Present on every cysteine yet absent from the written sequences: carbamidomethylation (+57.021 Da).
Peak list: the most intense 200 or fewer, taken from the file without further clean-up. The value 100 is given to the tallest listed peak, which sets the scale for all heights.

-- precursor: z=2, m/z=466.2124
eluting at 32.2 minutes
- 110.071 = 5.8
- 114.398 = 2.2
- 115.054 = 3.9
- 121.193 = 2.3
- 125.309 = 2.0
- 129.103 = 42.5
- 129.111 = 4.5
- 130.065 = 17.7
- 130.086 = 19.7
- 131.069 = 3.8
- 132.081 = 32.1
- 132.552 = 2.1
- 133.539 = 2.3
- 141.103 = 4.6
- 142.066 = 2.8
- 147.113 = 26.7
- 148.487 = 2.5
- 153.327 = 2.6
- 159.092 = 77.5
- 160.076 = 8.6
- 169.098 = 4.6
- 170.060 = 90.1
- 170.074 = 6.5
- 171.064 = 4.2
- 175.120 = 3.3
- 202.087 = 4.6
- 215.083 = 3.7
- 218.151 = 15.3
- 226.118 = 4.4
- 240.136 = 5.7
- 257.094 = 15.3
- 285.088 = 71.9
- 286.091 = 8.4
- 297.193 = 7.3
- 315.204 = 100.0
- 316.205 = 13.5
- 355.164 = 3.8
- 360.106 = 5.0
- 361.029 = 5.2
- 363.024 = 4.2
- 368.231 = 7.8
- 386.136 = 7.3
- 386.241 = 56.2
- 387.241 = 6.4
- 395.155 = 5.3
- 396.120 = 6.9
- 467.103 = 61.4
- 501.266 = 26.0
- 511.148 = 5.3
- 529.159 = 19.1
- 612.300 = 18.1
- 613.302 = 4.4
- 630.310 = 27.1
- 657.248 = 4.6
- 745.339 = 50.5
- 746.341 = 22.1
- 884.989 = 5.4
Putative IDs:
1) WDEDAPAK: 0.99
Modified residues: none | Error: +2.1 ppm | Explained intensity: 56% | Bond coverage: 7 of 7 | From protein: Calnexin (CANX, P27824) | Location: 304-311 | Observed mass: 930.410 Da
What each peak is:
y1-H2O: 129.103
y1-NH3: 130.086
int AP-CO: 141.103
y1: 147.113
immonium W: 159.092
int AP: 169.098
y2: 218.151
int APA: 240.136
y3-H2O: 297.193
y3: 315.204
y3 M+1: 316.205
int DAPA: 355.164
int DED: 360.106
y4-H2O: 368.231
y4: 386.241
y4 M+1: 387.241
y5: 501.266
y6-H2O: 612.300
y6-H2O M+1: 613.302
y6: 630.310
y7: 745.339
y7 M+1: 746.341

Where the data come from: The sample was taken from Homo sapiens. Fragmentation technique: HCD.